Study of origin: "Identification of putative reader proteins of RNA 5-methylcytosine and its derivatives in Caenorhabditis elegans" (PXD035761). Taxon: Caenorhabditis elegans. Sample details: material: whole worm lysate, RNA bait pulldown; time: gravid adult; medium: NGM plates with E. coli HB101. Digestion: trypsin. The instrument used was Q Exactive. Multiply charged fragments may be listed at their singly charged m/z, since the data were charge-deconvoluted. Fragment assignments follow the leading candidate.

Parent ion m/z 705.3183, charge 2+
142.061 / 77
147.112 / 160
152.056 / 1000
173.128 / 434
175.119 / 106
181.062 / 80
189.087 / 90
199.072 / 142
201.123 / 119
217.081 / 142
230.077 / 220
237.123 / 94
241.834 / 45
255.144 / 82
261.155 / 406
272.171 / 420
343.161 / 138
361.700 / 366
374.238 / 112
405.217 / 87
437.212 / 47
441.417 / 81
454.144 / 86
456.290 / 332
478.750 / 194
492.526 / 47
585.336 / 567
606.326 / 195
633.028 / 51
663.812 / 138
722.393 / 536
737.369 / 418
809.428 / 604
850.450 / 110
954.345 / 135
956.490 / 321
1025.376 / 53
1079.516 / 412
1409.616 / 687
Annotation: 809.428 -> y7+, 585.336 -> y5+, 722.393 -> y6+, 272.171 -> y2+, 361.700 -> y6++, 456.290 -> y4+, 956.490 -> y8+, 478.750 -> y8++, 954.345 -> b7+, 175.119 -> y1+, 405.217 -> y7++, 454.144 -> b3+, 255.144 -> y2-NH3+, 1025.376 -> b8+
First choice: C(+39.99)FYFSHEALPR (0.70)